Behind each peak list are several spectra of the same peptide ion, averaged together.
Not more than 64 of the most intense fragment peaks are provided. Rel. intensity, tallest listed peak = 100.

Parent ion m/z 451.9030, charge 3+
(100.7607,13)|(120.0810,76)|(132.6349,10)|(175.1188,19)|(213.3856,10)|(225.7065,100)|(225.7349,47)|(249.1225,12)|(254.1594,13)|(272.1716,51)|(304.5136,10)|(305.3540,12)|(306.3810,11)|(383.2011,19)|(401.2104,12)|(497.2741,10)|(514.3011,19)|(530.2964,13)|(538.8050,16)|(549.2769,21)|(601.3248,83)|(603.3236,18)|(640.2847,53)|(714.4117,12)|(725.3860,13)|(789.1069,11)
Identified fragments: [(175.1188, "y1+"), (254.1594, "b2+"), (272.1716, "y2+"), (383.2011, "b3+"), (401.2104, "y3+"), (497.2741, "y4-NH3+"), (514.3011, "y4+"), (601.3248, "y5+"), (640.2847, "b5+"), (714.4117, "y6+")]
Putative peptide: RPEPC(+57.02)ISLEPR, probability 99%
Molecular formula: C57H96N18O18S
Source protein: Keratinocyte proline-rich protein (KPRP, Q5T749)
Protein positions: 409-419
Taxon: Homo sapiens
Residues the ladder does not order: R1-P2, P4-C5

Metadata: Species: Homo sapiens. The fragments were produced by HCD.